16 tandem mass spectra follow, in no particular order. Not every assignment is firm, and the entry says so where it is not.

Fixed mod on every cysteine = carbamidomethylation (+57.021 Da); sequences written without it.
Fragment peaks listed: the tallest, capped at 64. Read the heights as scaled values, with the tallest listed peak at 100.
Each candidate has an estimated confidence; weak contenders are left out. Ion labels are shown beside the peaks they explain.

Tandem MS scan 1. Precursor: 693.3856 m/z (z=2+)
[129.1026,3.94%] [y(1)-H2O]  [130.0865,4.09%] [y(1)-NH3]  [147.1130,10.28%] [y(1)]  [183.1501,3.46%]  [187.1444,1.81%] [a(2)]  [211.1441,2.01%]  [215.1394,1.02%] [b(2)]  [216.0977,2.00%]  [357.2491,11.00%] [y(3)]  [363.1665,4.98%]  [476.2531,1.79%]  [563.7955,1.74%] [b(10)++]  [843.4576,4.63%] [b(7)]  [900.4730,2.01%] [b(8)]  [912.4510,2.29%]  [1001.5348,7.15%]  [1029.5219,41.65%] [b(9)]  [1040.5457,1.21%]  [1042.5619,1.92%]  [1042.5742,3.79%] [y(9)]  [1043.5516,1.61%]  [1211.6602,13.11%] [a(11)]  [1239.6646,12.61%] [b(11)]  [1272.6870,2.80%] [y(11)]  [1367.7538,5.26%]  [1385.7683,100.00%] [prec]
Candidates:
1. LTELRTEGEPIK (99%)
Modifications: none
Calculated monoisotopic mass: 1384.7562 Da
Cleavages seen: 8 of 11
Order not shown by the fragments: L4-E7

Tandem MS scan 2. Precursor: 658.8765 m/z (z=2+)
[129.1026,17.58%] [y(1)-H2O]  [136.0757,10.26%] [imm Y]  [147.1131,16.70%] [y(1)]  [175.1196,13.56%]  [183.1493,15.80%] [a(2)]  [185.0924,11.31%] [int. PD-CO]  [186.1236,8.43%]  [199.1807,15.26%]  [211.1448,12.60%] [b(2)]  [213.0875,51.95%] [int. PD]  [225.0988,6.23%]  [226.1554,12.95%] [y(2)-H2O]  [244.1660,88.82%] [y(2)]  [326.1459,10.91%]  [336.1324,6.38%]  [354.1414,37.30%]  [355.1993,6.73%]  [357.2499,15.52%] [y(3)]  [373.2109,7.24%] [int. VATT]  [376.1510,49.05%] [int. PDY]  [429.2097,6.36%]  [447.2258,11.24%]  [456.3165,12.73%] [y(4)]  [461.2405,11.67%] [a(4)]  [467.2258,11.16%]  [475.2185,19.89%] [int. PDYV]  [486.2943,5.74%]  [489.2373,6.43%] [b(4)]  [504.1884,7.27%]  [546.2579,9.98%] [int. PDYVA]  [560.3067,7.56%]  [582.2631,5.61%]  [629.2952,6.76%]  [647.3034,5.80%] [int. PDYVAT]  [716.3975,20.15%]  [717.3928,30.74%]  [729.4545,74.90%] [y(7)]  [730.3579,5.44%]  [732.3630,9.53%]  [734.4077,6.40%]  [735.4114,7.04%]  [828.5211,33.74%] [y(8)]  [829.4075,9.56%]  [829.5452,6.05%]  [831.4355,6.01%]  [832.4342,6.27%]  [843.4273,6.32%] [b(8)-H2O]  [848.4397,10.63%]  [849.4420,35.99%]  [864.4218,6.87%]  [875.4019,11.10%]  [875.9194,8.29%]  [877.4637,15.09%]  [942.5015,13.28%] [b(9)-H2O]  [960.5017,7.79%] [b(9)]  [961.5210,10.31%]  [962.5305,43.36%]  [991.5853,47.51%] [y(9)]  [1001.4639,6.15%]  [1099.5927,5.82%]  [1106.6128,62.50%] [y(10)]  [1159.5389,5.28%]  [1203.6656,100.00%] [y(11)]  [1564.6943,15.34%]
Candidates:
1. IPDYVATTVLPK (99%)
Modifications: none
Calculated monoisotopic mass: 1315.7388 Da
Cleavages seen: 9 of 11
Order not shown by the fragments: A6-T8

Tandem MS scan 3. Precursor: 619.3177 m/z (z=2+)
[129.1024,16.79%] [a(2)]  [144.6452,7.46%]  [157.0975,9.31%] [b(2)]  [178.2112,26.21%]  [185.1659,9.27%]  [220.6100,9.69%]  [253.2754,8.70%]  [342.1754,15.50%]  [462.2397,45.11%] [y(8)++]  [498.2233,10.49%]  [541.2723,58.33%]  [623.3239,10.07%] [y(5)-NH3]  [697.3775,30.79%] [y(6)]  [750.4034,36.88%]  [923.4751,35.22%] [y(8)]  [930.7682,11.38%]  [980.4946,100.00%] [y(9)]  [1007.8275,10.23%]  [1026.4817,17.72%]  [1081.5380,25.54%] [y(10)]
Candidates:
1. GVTGPEGHQLSR (90%)
Modifications: none
Calculated monoisotopic mass: 1236.6211 Da
Cleavages seen: 4 of 11
Order not shown by the fragments: G1-V2, P5-E6, G7-R12

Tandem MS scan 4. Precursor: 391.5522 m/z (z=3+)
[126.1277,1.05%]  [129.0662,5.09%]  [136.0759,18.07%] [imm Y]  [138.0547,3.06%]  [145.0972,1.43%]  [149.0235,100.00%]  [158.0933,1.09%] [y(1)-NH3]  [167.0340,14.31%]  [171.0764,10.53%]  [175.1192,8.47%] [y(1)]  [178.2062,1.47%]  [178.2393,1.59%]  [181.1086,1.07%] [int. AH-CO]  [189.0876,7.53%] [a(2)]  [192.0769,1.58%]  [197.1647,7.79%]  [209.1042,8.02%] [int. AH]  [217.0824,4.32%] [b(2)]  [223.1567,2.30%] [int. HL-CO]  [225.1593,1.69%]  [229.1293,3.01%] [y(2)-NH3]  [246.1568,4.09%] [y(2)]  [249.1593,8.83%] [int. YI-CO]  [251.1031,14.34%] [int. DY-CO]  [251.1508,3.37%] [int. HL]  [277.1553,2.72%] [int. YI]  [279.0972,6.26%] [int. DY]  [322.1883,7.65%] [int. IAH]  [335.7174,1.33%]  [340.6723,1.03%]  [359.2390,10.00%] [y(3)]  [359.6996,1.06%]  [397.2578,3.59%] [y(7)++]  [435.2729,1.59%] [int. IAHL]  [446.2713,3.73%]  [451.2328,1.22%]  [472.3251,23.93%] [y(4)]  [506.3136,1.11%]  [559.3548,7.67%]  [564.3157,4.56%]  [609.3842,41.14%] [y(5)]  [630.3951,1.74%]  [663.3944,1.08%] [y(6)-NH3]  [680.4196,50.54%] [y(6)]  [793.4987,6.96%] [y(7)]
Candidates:
1. TDYIAHLIAR (99%)
Modifications: none
Calculated monoisotopic mass: 1171.6350 Da
Cleavages seen: 8 of 9
Order not shown by the fragments: T1-D2

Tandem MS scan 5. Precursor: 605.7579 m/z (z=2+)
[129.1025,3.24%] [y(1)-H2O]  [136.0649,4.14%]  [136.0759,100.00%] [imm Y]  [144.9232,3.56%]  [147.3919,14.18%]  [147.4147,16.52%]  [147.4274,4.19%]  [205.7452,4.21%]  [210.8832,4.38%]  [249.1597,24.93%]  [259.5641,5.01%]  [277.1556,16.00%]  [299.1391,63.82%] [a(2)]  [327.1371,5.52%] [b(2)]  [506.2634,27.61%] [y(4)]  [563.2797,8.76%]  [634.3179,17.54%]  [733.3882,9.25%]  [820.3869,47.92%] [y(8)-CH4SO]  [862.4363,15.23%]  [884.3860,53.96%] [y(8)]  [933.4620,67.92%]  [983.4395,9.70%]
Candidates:
1. YYGSSM[Oxidation]PFDK (60%)

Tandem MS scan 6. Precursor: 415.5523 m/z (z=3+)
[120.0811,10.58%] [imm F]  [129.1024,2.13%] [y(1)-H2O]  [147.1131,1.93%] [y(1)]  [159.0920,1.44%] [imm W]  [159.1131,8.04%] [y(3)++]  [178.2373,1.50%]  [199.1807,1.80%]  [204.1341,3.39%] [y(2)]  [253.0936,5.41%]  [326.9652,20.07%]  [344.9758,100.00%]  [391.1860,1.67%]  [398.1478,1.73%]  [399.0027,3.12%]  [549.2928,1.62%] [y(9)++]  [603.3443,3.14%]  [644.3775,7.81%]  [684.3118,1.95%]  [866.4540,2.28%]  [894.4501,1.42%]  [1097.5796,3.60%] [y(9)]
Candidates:
1. FPEDRWPIGK (90%)
Modifications: none
Calculated monoisotopic mass: 1243.6350 Da
Cleavages seen: 4 of 9
Order not shown by the fragments: P2-P7

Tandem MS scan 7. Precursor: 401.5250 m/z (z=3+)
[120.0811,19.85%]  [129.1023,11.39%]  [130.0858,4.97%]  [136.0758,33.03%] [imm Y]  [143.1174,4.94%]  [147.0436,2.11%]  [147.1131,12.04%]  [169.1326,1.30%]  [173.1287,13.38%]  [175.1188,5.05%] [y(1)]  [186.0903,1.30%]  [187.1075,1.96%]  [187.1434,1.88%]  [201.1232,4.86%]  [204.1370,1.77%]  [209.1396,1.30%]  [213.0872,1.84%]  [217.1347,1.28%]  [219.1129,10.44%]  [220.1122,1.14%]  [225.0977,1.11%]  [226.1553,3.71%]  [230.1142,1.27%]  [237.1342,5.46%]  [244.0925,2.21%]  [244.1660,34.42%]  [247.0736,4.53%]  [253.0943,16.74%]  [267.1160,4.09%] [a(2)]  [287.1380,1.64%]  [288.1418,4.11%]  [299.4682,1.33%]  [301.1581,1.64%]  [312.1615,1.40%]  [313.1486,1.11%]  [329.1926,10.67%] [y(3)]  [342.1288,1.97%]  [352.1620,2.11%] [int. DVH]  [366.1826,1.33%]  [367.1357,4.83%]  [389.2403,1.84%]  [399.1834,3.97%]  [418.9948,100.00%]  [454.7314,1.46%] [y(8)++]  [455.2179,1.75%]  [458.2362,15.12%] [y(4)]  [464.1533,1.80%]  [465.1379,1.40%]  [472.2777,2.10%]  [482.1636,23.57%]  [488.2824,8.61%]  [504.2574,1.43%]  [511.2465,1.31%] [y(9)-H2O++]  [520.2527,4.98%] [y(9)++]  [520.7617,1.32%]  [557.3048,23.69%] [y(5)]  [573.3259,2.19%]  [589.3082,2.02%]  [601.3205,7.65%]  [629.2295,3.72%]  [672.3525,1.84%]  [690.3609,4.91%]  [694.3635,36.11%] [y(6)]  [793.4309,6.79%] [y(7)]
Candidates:
1. YMDVHVEGPR (99%)
Modifications: none
Calculated monoisotopic mass: 1201.5550 Da
Cleavages seen: 8 of 9
Order not shown by the fragments: G8-P9

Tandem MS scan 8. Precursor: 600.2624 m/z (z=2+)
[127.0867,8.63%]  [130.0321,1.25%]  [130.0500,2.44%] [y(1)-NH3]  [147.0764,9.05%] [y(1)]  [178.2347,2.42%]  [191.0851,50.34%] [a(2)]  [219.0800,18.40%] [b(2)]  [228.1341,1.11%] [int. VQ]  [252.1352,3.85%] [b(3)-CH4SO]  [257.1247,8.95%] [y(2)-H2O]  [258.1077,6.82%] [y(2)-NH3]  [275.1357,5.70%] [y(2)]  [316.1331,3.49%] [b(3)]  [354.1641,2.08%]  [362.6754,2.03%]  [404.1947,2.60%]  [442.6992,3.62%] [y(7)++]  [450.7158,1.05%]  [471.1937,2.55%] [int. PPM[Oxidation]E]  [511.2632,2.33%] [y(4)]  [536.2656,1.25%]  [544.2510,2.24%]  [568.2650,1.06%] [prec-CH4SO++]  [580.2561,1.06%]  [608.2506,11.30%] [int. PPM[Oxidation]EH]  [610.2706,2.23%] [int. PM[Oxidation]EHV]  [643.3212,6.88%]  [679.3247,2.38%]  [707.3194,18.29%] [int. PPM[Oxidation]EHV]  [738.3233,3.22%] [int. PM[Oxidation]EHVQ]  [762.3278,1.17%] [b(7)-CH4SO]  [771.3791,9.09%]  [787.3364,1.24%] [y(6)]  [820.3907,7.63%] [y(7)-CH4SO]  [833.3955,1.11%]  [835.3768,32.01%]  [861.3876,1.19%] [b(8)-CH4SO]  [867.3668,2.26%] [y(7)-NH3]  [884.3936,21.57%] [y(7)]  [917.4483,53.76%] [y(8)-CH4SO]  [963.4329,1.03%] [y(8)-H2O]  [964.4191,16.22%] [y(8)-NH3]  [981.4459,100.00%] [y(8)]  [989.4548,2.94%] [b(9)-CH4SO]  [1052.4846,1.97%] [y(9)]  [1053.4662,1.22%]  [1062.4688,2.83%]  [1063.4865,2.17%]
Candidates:
1. M[Oxidation]APPM[Oxidation]EHVQQ (99%)
Modifications: oxidation on M1 and oxidation on M5
Calculated monoisotopic mass: 1198.5111 Da
Cleavages seen: 7 of 9
Order not shown by the fragments: M5-E6, H7-V8

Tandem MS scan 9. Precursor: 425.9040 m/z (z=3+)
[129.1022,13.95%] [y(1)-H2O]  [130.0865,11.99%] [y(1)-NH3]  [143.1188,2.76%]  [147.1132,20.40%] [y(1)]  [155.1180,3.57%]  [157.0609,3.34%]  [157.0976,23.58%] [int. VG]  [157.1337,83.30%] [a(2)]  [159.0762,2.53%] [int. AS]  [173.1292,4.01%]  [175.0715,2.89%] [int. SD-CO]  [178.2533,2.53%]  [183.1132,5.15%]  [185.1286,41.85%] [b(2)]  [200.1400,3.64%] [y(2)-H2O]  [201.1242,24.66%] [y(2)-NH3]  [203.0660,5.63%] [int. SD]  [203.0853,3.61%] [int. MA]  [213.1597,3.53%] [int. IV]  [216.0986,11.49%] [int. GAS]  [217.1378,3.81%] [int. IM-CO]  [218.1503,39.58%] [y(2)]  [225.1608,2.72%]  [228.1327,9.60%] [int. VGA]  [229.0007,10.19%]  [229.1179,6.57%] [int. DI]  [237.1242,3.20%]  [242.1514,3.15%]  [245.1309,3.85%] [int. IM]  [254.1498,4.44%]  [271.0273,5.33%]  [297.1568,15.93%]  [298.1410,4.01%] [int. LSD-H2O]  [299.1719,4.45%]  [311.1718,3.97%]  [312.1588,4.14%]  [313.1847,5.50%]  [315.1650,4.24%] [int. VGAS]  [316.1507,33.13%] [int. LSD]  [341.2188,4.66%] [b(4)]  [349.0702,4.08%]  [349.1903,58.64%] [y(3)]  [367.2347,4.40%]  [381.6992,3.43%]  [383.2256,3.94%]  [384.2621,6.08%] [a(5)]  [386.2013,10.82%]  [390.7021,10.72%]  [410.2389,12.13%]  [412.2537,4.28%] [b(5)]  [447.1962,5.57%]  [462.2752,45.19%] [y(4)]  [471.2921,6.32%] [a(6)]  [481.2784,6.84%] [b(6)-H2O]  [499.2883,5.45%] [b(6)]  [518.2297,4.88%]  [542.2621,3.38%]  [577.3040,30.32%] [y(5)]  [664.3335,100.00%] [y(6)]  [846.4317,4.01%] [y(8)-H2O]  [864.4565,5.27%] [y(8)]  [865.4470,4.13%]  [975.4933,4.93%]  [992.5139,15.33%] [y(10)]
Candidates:
1. AIVGASLSDIMAK (99%)
Modifications: none
Calculated monoisotopic mass: 1274.6904 Da
Cleavages seen: 11 of 12
Order not shown by the fragments: A1-I2

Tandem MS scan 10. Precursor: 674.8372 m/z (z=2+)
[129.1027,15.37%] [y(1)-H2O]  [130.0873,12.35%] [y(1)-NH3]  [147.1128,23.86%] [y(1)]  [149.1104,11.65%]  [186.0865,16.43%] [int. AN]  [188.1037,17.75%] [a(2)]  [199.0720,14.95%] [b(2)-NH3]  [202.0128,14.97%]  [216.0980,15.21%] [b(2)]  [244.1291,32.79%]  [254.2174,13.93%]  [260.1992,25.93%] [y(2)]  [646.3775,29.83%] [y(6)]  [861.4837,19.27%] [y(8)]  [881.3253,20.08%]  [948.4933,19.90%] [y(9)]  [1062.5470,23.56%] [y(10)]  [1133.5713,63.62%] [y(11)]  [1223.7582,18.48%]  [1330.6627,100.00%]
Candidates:
1. QSANSNTDTGLLK (98%)
Modifications: none
Calculated monoisotopic mass: 1347.6630 Da
Cleavages seen: 7 of 12
Order not shown by the fragments: Q1-S2, N6-T7, D8-L11

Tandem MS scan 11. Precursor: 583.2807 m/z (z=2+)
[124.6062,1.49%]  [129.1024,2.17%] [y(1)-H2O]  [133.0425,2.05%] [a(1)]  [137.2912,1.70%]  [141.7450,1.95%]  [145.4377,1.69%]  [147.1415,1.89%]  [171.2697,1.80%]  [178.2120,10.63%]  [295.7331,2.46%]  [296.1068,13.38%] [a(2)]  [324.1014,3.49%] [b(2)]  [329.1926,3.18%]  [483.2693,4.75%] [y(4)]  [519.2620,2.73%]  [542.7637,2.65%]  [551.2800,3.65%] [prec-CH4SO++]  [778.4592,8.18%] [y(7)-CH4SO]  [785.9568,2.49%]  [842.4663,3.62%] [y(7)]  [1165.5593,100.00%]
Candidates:
1. CYM[Oxidation]LVHQAK (90%)
Modifications: oxidation on M3
Calculated monoisotopic mass: 1164.5420 Da
Cleavages seen: 2 of 8
Order not shown by the fragments: C1-Y2, M3-V5, H6-K9

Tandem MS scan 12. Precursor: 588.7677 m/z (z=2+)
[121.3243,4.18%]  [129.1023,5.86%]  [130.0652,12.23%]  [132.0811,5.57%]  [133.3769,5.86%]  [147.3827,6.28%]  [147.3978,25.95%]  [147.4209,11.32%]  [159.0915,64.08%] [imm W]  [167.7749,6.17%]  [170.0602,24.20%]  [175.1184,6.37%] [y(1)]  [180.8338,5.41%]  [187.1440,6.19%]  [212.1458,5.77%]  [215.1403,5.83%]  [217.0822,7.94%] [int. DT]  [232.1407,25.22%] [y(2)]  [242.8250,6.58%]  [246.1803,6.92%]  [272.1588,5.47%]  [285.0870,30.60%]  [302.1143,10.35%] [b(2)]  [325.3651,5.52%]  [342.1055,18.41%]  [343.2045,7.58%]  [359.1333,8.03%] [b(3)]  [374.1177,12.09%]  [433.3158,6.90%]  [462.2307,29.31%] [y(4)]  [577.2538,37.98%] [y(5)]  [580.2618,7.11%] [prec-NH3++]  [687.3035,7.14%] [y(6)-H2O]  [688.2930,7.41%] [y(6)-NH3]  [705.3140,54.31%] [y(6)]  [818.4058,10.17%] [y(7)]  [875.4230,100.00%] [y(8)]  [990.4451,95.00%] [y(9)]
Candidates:
1. WDGLQDTEGR (99%)
Modifications: none
Calculated monoisotopic mass: 1175.5207 Da
Cleavages seen: 8 of 9
Order not shown by the fragments: T7-E8

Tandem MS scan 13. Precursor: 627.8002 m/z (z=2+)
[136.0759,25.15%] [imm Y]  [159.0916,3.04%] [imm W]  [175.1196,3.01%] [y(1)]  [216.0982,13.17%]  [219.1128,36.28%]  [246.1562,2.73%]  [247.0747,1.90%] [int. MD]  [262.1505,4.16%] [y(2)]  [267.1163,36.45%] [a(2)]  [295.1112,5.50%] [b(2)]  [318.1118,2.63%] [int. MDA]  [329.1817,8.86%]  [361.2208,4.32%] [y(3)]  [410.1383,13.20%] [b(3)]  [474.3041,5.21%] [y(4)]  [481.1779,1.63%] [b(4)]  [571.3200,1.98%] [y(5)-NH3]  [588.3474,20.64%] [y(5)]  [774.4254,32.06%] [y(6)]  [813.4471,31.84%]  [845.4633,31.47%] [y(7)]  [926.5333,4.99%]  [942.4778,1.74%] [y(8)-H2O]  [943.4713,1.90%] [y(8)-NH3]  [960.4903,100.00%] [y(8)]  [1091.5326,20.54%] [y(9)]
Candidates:
1. YMDAWNLVSR (99%)
Modifications: none
Calculated monoisotopic mass: 1253.5863 Da
Cleavages seen: 9 of 9
Order not shown by the fragments: none

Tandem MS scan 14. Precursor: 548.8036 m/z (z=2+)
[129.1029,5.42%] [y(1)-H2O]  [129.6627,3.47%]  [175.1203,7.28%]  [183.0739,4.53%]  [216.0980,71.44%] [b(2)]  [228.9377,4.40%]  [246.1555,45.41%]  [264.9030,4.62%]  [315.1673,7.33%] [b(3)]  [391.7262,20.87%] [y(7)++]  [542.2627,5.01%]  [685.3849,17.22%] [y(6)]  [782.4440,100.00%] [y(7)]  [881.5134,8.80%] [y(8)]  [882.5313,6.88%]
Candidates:
1. SQVPPAEQLK (90%)
Modifications: none
Calculated monoisotopic mass: 1095.5924 Da
Cleavages seen: 3 of 9
Order not shown by the fragments: S1-Q2, P5-K10

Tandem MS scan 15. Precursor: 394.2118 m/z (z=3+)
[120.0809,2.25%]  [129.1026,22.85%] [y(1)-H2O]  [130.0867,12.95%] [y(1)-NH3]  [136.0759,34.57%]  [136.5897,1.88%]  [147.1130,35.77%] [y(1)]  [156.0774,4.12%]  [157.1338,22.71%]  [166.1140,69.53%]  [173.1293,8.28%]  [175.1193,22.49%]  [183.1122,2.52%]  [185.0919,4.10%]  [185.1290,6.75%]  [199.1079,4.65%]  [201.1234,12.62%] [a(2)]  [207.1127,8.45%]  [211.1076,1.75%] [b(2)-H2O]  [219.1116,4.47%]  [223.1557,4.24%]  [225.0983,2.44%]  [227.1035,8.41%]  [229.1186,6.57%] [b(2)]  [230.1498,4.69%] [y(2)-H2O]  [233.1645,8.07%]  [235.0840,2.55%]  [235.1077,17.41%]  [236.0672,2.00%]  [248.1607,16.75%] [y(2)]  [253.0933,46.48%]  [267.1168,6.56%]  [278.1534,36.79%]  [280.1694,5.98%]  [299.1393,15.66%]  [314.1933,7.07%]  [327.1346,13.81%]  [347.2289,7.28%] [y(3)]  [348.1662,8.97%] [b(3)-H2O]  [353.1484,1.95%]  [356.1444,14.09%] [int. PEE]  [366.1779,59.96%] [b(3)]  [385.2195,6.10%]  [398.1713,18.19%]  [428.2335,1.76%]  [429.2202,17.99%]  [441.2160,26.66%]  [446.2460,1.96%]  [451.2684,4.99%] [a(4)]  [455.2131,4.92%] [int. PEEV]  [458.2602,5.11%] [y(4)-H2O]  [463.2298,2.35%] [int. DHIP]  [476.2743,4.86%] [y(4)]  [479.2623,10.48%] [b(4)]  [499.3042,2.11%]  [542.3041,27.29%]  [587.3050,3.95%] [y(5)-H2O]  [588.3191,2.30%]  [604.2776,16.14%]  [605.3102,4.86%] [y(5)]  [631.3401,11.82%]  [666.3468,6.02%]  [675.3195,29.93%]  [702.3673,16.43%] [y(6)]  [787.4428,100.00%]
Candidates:
1. LDHIPEEVTK (99%)
Modifications: none
Calculated monoisotopic mass: 1179.6136 Da
Cleavages seen: 8 of 9
Order not shown by the fragments: L1-D2

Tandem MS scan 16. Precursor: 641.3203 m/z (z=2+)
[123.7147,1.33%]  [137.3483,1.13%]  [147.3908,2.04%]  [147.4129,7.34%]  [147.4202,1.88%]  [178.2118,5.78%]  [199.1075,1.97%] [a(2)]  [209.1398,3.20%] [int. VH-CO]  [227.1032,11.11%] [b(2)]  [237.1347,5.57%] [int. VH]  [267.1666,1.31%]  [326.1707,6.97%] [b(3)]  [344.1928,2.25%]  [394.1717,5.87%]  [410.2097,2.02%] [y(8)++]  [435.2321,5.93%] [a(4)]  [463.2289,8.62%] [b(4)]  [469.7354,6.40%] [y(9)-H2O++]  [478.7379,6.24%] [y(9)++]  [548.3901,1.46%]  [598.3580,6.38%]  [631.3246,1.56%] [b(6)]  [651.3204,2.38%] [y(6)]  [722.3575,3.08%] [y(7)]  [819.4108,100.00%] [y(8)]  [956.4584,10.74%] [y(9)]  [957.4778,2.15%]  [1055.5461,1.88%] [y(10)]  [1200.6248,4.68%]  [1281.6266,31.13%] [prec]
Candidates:
1. PEVHPAFANSGR (90%)
Modifications: none
Calculated monoisotopic mass: 1280.6262 Da
Cleavages seen: 5 of 11
Order not shown by the fragments: P1-E2, F7-R12

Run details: Species in the dataset: Spodoptera frugiperda and Trichoplusia ni. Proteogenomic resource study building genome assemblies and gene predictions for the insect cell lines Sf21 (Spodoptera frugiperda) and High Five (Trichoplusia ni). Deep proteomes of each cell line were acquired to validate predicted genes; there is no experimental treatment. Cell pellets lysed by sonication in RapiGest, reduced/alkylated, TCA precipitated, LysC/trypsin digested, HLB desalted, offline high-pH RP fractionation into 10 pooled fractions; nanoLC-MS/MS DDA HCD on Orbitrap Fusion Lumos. Proteolytic enzyme: trypsin. Fragment peaks have been charge-reduced to 1+ wherever their charge could be determined.